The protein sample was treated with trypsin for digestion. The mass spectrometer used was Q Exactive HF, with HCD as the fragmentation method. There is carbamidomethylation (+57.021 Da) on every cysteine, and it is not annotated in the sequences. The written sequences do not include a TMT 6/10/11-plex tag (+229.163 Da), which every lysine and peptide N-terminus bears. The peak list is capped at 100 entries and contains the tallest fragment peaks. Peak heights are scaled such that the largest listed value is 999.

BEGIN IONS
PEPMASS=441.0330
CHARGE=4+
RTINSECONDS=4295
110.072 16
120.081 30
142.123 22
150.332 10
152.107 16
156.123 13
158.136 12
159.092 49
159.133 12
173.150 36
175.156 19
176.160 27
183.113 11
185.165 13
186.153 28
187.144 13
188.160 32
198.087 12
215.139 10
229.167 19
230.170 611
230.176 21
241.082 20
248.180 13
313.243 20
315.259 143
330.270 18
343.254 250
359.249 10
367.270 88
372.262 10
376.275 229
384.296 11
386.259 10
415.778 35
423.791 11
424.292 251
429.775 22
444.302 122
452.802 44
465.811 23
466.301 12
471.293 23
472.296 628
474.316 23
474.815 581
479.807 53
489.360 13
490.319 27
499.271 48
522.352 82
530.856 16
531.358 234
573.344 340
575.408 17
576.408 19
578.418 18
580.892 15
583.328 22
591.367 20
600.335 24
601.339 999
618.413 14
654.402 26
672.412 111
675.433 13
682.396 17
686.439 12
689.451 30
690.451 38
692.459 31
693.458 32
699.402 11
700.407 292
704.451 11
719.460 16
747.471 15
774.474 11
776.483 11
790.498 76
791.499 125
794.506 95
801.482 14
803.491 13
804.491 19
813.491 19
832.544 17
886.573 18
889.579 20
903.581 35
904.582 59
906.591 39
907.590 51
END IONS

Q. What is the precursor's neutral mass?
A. Using (m/z − 1.00728) × 4, the mass is 1760.103 Da.

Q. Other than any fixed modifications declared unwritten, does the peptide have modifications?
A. None to report.

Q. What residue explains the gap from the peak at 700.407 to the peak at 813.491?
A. That is a gap of 113.084, so it matches leucine or isoleucine (L/I) (residue mass 113.084).

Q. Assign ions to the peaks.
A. y1 +K at 376.275 | y2^2+ +K at 367.270 | y3^2+ +N at 424.292 | y4^2+ +T at 474.815 | y5^2+ +L at 531.358 | y6^2+ +V at 580.892 | b1 +L at 343.254 | b2 +E at 472.296 | b3 +E at 601.339 | b4 +V at 700.407 | b5 +L at 813.491 | y1-NH3 at 359.249 | y3-NH3^2+ at 415.778 | y4-H2O^2+ at 465.811 | y4-NH3^2+ at 466.301 | y5-H2O^2+ at 522.352 | b3-H2O at 583.328 | b4-H2O at 682.396 | a1 at 315.259 | a2 at 444.302 | a3 at 573.344 | a4 at 672.412 | int LT-CO at 187.144 | int LT at 215.139 | int LTNK at 686.439 | whole tag at 230.170

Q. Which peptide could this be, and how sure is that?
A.
#1 LEEVLTNKK 0.99

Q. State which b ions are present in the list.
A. b1, b2, b3, b4 and b5.

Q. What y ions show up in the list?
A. y1, y2, y3, y4, y5 and y6.

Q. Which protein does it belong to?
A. Glutathione S-transferase omega-1 (GSTO1, P78417), residues 153 to 161.

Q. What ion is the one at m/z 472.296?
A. The signal at m/z 472.296 is annotated b2: the first 2 residues (LE), charge 1+.